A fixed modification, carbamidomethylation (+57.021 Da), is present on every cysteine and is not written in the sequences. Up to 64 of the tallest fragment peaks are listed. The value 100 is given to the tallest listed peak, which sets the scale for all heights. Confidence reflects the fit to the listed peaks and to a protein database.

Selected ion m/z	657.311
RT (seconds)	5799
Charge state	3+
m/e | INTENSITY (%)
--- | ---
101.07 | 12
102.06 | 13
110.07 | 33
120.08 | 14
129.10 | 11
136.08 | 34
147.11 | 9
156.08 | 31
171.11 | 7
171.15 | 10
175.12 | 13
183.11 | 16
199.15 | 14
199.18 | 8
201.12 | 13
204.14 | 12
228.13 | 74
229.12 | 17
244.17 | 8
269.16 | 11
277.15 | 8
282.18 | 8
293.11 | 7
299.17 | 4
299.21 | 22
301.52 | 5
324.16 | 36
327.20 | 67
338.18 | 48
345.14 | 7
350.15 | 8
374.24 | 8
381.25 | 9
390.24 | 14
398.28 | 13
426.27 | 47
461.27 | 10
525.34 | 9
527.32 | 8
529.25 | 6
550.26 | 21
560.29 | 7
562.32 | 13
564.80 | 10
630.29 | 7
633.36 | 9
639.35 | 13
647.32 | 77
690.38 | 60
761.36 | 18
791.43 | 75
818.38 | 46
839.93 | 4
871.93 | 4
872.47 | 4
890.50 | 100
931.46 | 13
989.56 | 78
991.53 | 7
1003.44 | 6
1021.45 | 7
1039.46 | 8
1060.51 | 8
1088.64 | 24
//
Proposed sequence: IDSAATSTYEIGNPPDYR
Confidence: 75%
Alternative assignments: IDSAATSTYELGNPPDYR (25%)
Leucine and isoleucine cannot be told apart here.
Measured neutral mass: 1968.911 Da
Identified fragments for the first candidate:
- E immonium, 102.06
- Y immonium, 136.08
- y1, 175.12
- a2, 201.12
- b2, 229.12
- y5++, 324.16
- y2, 338.18
- internal DSAA, 345.14
- y4, 550.26
- y5-NH3, 630.29
- y5, 647.32
- y6, 761.36
- y7, 818.38
- y8, 931.46
- b10-H2O, 1021.45
- b10, 1039.46
- y9, 1060.51

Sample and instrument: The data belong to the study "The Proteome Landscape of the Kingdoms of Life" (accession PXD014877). Experimental condition: organism: Gallus gallus; fraction: high-pH fraction 7. Enzymatic digestion was performed using trypsin. Instrument: Q Exactive (fragmentation by HCD).